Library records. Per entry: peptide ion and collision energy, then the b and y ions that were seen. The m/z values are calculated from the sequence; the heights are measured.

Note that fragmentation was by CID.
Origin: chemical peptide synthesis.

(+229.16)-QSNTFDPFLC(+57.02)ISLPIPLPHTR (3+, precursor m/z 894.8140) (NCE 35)
358.229	2% b1
360.711	4% y6(2+)
465.780	5% y8(2+)
510.278	26% y4
522.322	2% y9(2+)
559.304	1% b3
565.838	1% y10(2+)
622.380	1% y11(2+)
660.351	2% b4
702.395	2% y12(2+)
720.415	53% y6
758.937	3% y13(2+)
807.420	13% b5
833.499	4% y7
880.998	11% y15(2+)
922.447	42% b6
930.552	100% y8
1019.500	1% b7
1043.636	9% y9
1062.569	1% y18(2+)
1130.668	16% y10
1163.107	1% y20(2+)
1166.568	13% b8
1204.138	4% b19(2+)
1243.752	3% y11
1254.661	7% b20(2+)
1279.652	34% b9
1403.783	4% y12
1439.683	3% b10
1552.767	2% b11
1639.799	2% b12
1752.883	5% b13

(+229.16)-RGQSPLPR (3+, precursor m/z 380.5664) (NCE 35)
136.589	1% y2(2+)
175.119	35% y1
193.639	5% b1(2+)
222.150	5% b2(2+)
241.658	19% y4(2+)
272.172	34% y2
285.174	7% y5(2+)
286.179	10% b3(2+)
329.695	35% b4(2+)
349.203	7% y6(2+)
385.256	5% y3
386.271	3% b1
434.764	100% b6(2+)
443.293	11% b2
482.309	95% y4
483.290	39% b7(2+)
569.341	14% y5
571.351	2% b3
697.399	2% y6
754.421	2% y7
755.436	1% b5
868.520	2% b6

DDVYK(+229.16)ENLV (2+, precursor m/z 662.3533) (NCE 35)
231.061	2% b2
330.130	3% b3
345.213	48% y3
416.260	2% y5(2+)
474.256	2% y4
490.250	4% b6(2+)
493.193	20% b4
497.792	3% y6(2+)
547.326	8% y7(2+)
603.814	100% b8(2+)
604.840	48% y8(2+)
831.514	41% y5
850.451	6% b5
979.493	30% b6
994.577	3% y6
1093.536	4% b7

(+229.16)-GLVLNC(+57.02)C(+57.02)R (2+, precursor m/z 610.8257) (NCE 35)
175.119	3% y1
287.192	15% b1
335.150	6% y2
400.276	44% b2
467.733	1% y7(2+)
495.180	7% y3
499.344	100% b3
612.428	3% b4
722.307	37% y5
726.471	40% b5
821.376	41% y6
886.502	23% b6
934.460	13% y7
1046.532	15% b7

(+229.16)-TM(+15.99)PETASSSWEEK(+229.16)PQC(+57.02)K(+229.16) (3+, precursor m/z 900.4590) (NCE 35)
559.841	43% y5(2+)
624.363	29% y6(2+)
761.418	100% y4
868.956	71% y10(2+)
969.980	71% b13(2+)
998.514	29% y13(2+)
1111.562	43% y15(2+)

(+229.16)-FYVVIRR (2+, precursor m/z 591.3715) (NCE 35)
175.119	23% y1
377.239	7% b1
504.316	23% b6(2+)
540.302	9% b2
543.373	7% y4
639.370	7% b3
642.441	5% y5
738.439	14% b4
805.504	9% y6
851.523	14% b5
1007.624	100% b6

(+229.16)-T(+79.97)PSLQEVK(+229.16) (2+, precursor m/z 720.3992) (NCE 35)
376.276	10% y1
411.184	46% b1
475.344	10% y2
515.311	1% y7(2+)
595.269	1% b3
604.387	5% y3
708.353	2% b4
732.445	5% y4
836.412	3% b5
845.529	6% y5
932.561	1% y6
965.454	4% b6
1029.614	100% y7
1064.523	5% b7

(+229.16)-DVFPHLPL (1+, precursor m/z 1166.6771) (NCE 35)
345.197	1% b1
444.266	3% b2
576.350	4% y5
591.334	21% b3
688.387	2% b4
723.419	1% y6
822.487	3% y7
825.446	36% b5
938.530	100% b6
1035.583	5% b7

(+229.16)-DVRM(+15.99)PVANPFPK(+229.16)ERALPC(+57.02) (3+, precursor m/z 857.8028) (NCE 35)
600.367	5% b3
722.403	100% y10(2+)
735.392	5% b11(2+)
745.366	10% y6
814.943	10% y12(2+)
1199.677	10% y8

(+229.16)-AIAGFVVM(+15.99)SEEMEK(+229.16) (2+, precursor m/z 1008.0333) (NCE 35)
376.276	75% y1
414.291	50% b2
485.328	50% b3
505.318	12% y2
542.350	25% b4
614.294	38% y8(2+)
636.359	25% y3
689.418	75% b5
737.362	12% y10(2+)
765.401	38% y4
788.487	100% b6
887.555	100% b7
894.444	25% y5
981.476	62% y6
1034.591	25% b8
1128.511	38% y7
1227.580	38% y8
1326.648	25% y9
1379.708	12% b11
1473.717	12% y10
1530.738	25% y11
1601.775	25% y12
1639.791	38% b13

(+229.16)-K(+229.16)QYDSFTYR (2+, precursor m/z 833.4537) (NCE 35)
338.182	2% y2
439.230	2% y3
497.292	12% b4(2+)
540.808	1% b5(2+)
586.298	2% y4
587.428	10% b1
614.342	4% b6(2+)
664.866	9% b7(2+)
673.330	100% y5
715.487	5% b2
746.398	12% b8(2+)
788.357	3% y6
878.550	3% b3
951.421	3% y7
993.577	100% b4
1079.479	6% y8
1080.609	7% b5
1227.677	2% b6
1328.725	2% b7
1491.788	5% b8

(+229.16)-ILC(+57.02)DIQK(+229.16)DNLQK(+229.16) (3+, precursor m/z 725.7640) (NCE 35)
343.254	31% b1
376.276	22% y1
456.338	18% b2
504.334	22% y2
602.377	16% y6(2+)
616.369	12% b3
617.418	18% y3
665.402	27% b7(2+)
666.406	22% y7(2+)
731.461	87% y4
779.937	49% b9(2+)
836.479	28% b10(2+)
844.480	10% b5
846.488	20% y5
860.477	40% y10(2+)
900.508	30% b11(2+)
917.019	100% y11(2+)
972.539	9% b6
1203.746	2% y6
1329.797	2% b7
1444.823	2% b8

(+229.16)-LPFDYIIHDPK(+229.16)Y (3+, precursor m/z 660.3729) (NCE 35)
343.254	5% b1
444.742	16% y5(2+)
501.285	9% y6(2+)
539.339	2% y2
587.375	1% b3
614.850	21% b8(2+)
636.392	100% y3
639.358	15% y8(2+)
672.363	41% b9(2+)
702.402	29% b4
751.419	32% y4
818.932	11% y11(2+)
865.466	24% b5
888.478	21% y5
978.550	29% b6
1001.562	7% y6
1091.634	33% b7

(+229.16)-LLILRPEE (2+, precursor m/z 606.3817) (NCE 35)
277.103	1% y2
343.254	39% b1
374.156	30% y3
419.807	77% b5(2+)
435.258	1% y7(2+)
456.338	41% b2
468.334	8% b6(2+)
530.257	10% y4
532.855	100% b7(2+)
569.422	57% b3
643.341	19% y5
682.506	34% b4
756.425	30% y6
838.608	12% b5
869.509	67% y7